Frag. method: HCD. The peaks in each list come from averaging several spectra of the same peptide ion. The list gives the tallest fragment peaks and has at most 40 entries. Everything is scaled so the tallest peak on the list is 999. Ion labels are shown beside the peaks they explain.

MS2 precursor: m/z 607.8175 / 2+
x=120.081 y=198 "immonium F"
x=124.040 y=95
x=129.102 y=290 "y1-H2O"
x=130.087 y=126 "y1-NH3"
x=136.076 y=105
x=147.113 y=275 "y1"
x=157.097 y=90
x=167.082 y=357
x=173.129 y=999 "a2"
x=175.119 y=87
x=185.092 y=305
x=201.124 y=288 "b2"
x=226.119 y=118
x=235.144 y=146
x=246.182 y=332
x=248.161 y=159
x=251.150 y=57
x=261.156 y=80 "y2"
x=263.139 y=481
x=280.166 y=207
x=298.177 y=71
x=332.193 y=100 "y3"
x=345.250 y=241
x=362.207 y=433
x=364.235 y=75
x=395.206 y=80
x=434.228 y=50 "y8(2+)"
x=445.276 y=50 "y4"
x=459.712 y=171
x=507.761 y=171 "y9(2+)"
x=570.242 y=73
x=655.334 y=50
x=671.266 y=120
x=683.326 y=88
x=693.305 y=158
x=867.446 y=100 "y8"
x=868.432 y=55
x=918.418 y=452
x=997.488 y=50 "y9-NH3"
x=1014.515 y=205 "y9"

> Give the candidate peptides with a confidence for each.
{"TVFGNNHIANK": 0.99}